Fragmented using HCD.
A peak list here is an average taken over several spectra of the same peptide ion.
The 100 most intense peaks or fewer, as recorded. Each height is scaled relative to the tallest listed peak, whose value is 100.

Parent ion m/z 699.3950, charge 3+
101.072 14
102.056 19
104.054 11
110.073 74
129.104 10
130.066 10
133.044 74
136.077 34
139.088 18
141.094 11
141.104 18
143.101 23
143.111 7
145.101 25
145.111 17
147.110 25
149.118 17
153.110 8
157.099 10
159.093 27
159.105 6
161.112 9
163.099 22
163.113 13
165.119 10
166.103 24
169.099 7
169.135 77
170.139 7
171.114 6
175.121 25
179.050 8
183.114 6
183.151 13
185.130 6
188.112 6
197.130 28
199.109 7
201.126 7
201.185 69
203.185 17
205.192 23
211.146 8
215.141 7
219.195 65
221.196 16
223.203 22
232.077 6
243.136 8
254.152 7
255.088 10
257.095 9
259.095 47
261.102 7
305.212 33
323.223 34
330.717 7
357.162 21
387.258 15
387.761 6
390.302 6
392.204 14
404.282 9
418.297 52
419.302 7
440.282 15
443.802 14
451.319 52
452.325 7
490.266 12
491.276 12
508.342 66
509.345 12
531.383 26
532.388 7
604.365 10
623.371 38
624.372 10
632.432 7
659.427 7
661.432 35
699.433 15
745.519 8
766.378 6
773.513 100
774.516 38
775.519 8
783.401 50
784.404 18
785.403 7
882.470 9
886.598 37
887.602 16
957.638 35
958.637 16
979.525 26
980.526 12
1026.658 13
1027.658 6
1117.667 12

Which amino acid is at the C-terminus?
That is lysine (K).

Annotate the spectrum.
y1 +K(itraq8) at 451.319, y2 +G at 508.342, y3 +N(deam) at 623.371, y4 +C(cam) at 783.401, y4++ at 392.204, y5 +V at 882.470, y6 +P at 979.525, y6++ at 490.266, b1 +(itraq8)-L at 418.297, b2 +L at 531.383, b4 +EI at 773.513, b5 +I at 886.598, b6 +A at 957.638, b7 +C(cam) at 1117.667, y4-NH3 at 766.378, a1 at 390.302, a3 at 632.432, a4 at 745.519, int(C(cam)PV) at 357.162, imm. E at 102.056, imm. C(cam) at 133.044, cleaved tag at 305.212, b1 iso1 at 419.302, y1 iso1 at 452.325, y2 iso1 at 509.345, b2 iso1 at 532.388, y3 iso1 at 624.372, b4 iso1 at 774.516, b4 iso2 at 775.519, y4 iso1 at 784.404, y4 iso2 at 785.403, b5 iso1 at 887.602, b6 iso1 at 958.637, y6 iso1 at 980.526

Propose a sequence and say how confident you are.
(itraq8)-LLEIIAC(cam)PVC(cam)N(deam)GK(itraq8)
Certainty: secure, 99%